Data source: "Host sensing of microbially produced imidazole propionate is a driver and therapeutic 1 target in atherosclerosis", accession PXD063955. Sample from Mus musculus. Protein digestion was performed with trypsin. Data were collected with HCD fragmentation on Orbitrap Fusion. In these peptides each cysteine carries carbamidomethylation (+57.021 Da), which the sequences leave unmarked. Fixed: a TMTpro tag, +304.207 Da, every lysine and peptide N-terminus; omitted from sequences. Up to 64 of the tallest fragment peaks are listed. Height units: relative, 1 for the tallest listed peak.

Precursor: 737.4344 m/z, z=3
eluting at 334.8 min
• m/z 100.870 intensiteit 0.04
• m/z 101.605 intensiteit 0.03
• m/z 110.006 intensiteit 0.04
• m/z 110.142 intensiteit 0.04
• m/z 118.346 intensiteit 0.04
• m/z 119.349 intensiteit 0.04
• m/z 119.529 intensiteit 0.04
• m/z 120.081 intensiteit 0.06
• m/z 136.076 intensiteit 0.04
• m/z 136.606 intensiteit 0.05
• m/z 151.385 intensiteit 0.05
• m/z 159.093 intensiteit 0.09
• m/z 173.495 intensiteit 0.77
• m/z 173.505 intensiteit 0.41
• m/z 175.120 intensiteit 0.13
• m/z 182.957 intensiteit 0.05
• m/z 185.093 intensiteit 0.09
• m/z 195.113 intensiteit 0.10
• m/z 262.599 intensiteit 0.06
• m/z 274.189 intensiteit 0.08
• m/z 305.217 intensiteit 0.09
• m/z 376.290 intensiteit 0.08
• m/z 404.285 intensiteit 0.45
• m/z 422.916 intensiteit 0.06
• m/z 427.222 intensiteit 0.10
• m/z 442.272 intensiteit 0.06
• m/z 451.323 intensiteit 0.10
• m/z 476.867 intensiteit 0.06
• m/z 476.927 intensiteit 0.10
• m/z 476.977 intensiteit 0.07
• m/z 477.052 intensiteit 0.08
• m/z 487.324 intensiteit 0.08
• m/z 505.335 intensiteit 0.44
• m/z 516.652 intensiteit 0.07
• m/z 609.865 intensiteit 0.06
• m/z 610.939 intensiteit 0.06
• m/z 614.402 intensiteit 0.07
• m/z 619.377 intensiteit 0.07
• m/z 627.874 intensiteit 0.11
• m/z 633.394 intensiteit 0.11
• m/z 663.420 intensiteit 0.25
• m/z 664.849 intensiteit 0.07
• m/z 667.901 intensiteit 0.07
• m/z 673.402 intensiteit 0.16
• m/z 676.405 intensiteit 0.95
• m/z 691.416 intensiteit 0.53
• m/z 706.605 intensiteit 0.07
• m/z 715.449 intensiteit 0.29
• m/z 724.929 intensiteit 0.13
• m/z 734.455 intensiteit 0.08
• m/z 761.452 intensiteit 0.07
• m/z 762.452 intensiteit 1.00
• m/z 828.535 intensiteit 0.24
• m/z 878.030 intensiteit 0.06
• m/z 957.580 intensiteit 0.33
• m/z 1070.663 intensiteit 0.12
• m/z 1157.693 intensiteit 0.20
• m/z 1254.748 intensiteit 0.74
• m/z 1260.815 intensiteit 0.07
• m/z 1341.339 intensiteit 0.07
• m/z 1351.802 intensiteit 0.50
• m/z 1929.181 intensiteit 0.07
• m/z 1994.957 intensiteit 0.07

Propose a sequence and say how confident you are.
1. VTWAPPPSIELTNLLVR (0.99)

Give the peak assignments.
immonium W = 159.093, y1+ = 175.120, int PS = 185.093, int PP = 195.113, y2+ = 274.189, whole tag = 305.217, a1+ = 376.290, b1+ = 404.285, int PSIE = 427.222, int LTNL = 442.272, b2-H2O+ = 487.324, b2+ = 505.335, y5+ = 614.402, y11++ = 627.874, a3+ = 663.420, b3-H2O+ = 673.402, y12++ = 676.405, b3+ = 691.416, y6+ = 715.449, y13++ = 724.929, a4+ = 734.455, b4+ = 762.452, y7+ = 828.535, y8+ = 957.580, y9+ = 1070.663, y10+ = 1157.693, y11+ = 1254.748, y12+ = 1351.802

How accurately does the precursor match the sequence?
By calculation the m/z is 737.4338, which means an error of +0.8 ppm.